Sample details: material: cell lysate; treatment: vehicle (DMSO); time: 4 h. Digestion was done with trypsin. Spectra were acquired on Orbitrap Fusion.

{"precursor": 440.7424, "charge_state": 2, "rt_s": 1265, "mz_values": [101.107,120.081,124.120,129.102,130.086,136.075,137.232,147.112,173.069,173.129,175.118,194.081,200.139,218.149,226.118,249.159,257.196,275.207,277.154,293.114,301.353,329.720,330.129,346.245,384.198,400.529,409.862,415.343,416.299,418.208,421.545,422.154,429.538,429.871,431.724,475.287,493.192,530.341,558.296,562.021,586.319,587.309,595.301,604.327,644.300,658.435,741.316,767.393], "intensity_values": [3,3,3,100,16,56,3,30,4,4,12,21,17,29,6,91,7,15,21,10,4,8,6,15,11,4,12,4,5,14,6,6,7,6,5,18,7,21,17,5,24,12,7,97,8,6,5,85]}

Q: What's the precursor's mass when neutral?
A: 879.470 Da. Working: subtract the proton mass 1.00728 from the m/z, then multiply by 2.

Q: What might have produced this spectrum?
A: IYEEAKK (very strong, 99%)

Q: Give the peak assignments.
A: 129.10: y1-H2O | 604.33: y5 | 249.16: a2 | 767.39: y6 | 136.08: immonium Y | 147.11: y1 | 586.32: y5-H2O | 277.15: b2 | 475.29: y4 | 200.14: AK internal | 130.09: y1-NH3 | 346.25: y3 | 275.21: y2 | 587.31: y5-NH3 | 384.20: y6++ | 293.11: YE internal | 493.19: YEEA internal | 257.20: y2-H2O | 330.13: EEA internal | 422.15: YEE internal | 101.11: immonium K